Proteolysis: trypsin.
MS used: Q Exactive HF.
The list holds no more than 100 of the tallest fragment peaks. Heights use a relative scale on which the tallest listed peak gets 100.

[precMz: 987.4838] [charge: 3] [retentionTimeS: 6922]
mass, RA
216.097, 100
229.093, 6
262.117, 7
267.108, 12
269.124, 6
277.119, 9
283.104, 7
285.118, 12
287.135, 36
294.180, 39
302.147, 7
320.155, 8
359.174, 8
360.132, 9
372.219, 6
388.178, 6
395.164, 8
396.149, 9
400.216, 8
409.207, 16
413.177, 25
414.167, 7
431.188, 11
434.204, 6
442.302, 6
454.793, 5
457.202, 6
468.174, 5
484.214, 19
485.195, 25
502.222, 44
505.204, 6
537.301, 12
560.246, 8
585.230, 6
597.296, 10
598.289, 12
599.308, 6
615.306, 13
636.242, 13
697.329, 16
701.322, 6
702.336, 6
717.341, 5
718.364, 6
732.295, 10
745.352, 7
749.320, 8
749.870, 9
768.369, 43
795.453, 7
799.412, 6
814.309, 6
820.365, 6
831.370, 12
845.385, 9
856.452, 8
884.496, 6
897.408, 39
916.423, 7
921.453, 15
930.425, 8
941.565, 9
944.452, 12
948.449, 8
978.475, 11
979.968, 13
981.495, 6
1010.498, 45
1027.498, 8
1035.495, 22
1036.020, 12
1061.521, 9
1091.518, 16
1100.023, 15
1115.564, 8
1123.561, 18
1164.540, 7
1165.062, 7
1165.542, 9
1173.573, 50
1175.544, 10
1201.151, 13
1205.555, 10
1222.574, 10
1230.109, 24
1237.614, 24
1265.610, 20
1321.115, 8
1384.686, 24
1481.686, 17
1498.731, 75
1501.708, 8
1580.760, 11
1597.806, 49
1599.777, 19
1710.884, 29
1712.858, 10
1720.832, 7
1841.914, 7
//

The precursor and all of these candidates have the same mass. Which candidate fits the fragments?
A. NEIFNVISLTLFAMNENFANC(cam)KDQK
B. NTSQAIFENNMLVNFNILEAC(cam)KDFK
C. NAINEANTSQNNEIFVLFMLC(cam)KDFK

B: NTSQAIFENNMLVNFNILEAC(cam)KDFK. Matched fragment ions of the b and y series: 0 for A, 27 for B and 4 for C.

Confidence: near certain
Peak labels: b2 at 216.097, int NN at 229.093, int NF at 262.117, int SQA-H2O at 269.124, int FE at 277.119, b3-H2O at 285.118, int SQA at 287.135, y2 at 294.180, int NML at 359.174, int NNM at 360.132, int TSQA at 388.178, int SQAI at 400.216, y3 at 409.207, b4-H2O at 413.177, b4-NH3 at 414.167, b4 at 431.188, b5-H2O at 484.214, b5-NH3 at 485.195, b5 at 502.222, int FENN at 505.204, y4 at 537.301, b6-H2O at 597.296, b6-NH3 at 598.289, b6 at 615.306, y5 at 697.329, b7-NH3 at 745.352, y12²⁺ at 749.870, y6 at 768.369, y13²⁺ at 799.412, y7 at 897.408, y15²⁺ at 921.453, y16²⁺ at 978.475, y8 at 1010.498, y17²⁺ at 1035.495, y18-NH3²⁺ at 1091.518, y18²⁺ at 1100.023, y9 at 1123.561, y19-H2O²⁺ at 1164.540, y19-NH3²⁺ at 1165.062, y19²⁺ at 1173.573, y20²⁺ at 1230.109, y10 at 1237.614, y21²⁺ at 1265.610, y11 at 1384.686, y12-NH3 at 1481.686, y12 at 1498.731, y13-NH3 at 1580.760, y13 at 1597.806, y14 at 1710.884, y15 at 1841.914